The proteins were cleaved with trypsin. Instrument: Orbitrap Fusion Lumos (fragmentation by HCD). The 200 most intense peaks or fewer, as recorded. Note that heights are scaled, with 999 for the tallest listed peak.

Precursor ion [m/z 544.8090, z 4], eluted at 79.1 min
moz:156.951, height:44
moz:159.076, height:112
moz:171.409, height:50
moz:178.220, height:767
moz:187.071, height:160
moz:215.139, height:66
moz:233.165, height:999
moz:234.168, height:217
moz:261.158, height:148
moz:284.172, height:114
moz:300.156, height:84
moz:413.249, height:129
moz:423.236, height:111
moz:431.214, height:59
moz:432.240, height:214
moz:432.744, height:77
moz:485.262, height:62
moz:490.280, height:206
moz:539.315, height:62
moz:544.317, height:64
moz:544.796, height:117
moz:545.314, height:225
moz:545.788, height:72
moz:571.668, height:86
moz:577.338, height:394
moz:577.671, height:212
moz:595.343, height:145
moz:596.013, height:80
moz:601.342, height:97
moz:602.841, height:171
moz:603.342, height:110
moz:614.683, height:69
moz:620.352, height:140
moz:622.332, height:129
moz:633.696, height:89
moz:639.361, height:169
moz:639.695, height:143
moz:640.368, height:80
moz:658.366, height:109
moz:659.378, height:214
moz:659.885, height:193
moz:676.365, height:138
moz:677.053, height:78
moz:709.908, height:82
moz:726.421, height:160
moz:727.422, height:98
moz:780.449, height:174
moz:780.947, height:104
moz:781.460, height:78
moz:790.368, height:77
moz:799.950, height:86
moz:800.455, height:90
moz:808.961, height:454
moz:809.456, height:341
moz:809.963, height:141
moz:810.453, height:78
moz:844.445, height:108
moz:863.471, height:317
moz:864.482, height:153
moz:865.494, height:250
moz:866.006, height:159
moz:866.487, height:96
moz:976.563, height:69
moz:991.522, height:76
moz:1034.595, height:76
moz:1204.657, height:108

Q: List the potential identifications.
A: FIGELGK[GG]LDLIHESILHK
Match probability: 0.99
Lower-ranked matches: none found

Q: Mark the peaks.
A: 284.172 -> y2 +HK, 726.421 -> y6, 863.471 -> y7 +H, 432.240 -> y7(2+), 976.563 -> y8 +I, 1204.657 -> y10 +DL, 602.841 -> y10(2+), 659.378 -> y11(2+) +L, 780.449 -> y12(2+) +K[GG], 808.961 -> y13(2+) +G, 865.494 -> y14(2+) +L, 577.338 -> y14(3+), 620.352 -> y15(3+) +E, 639.361 -> y16(3+) +G, 677.053 -> y17(3+) +I, 261.158 -> b2 +FI, 423.236 -> y7-H2O(2+), 799.950 -> y13-H2O(2+), 233.165 -> a2, 159.076 -> internal-GE-CO, 187.071 -> internal-GE, 300.156 -> internal-IGE, 413.249 -> internal-LGK[GG], 234.168 -> a2 M+1, 432.744 -> y7(2+) M+1, 577.671 -> y14(3+) M+1, 603.342 -> y10(2+) M+1, 639.695 -> y16(3+) M+1, 659.885 -> y11(2+) M+1, 727.422 -> y6 M+1, 780.947 -> y12(2+) M+1, 800.455 -> y13-H2O(2+) M+1, 809.456 -> y13(2+) M+1, 809.963 -> y13(2+) M+2